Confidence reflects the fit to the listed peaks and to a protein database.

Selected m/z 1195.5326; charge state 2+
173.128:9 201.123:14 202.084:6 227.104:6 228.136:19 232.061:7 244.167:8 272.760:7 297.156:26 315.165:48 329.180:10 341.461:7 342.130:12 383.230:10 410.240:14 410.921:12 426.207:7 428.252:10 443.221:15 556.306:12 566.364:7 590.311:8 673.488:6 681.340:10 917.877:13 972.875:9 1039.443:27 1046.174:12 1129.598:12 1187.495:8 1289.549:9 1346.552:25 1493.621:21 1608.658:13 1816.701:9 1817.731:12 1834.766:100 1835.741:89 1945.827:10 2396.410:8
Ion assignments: 173.128 [int SL-CO] | 201.123 [int SL] | 228.136 [b2] | 297.156 [b3-H2O] | 315.165 [b3] | 329.180 [int SLQ] | 342.130 [int PED] | 410.240 [b4-H2O] | 428.252 [b4] | 443.221 [int NSLQ] | 556.306 [b5] | 917.877 [y14²⁺] | 1039.443 [y7] | 1289.549 [y9] | 1346.552 [y10] | 1493.621 [y11] | 1608.658 [y12] | 1817.731 [y14-NH3] | 1834.766 [y14] | 1945.827 [y15-NH3]
Shortlist:
* INSLQPEDFGSYYCQHFWR, probability 0.99
Formula: C110H148N28O31S
Theoretical neutral mass: 2389.0586 Da
Precursor mass error: -3.3 ppm
Backbone bonds with an ion: 9 of 18
Species: Mus musculus
Neutral mass: 2389.051 Da

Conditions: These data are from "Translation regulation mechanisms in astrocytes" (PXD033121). Material from Mus musculus was analysed. The protease here was trypsin. MS2 spectra: HCD, acquired on Q Exactive HF.